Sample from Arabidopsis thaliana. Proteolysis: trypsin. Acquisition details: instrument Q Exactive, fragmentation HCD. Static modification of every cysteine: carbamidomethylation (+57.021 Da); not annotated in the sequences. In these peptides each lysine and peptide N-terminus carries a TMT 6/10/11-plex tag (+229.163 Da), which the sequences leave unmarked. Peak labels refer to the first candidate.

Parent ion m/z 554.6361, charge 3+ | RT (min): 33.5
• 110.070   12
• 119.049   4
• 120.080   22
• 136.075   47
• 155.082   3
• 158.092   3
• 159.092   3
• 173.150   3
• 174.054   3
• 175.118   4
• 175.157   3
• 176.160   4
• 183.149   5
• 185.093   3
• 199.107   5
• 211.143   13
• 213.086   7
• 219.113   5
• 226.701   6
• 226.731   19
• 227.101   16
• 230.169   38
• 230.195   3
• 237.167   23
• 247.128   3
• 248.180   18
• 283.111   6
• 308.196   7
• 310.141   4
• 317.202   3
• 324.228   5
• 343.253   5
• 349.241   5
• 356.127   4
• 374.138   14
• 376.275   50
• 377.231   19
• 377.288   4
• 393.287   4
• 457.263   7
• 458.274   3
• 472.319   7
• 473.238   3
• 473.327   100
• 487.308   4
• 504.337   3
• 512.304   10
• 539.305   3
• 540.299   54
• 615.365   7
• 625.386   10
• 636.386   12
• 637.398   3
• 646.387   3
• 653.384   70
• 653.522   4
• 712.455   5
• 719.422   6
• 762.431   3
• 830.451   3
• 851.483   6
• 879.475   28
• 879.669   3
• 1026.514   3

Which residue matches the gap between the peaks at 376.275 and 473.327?
The peaks are 97.052 apart, matching proline (P) with residue mass 97.053.

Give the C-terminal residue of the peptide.
K, that is, lysine.

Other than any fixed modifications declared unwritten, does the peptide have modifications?
Yes, this peptide carries oxidation on M6.

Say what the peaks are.
473.33 y2; 653.38 b3; 540.30 b2; 376.28 y1; 136.08 imm Y; 230.17 tag ion; 879.48 b5; 237.17 y2(2+); 120.08 imm F; 227.10 internal-PE; 374.14 internal-PEM[+15.9949]; 211.14 internal-LP; 636.39 y3; 512.30 a2; 625.39 a3; 851.48 a5; 719.42 y4-64; 183.15 internal-LP-28; 199.11 internal-PE-28; 349.24 a1; 356.13 internal-PEM[+15.9949]-18; 637.40 y3+i; 1026.51 b6

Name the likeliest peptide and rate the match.
FYLPEM[+15.9949]YPK
Certainty: 0.99
Other contenders: none in contention

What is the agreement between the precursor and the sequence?
Against the calculated m/z of 554.6386, the error is -4.6 ppm.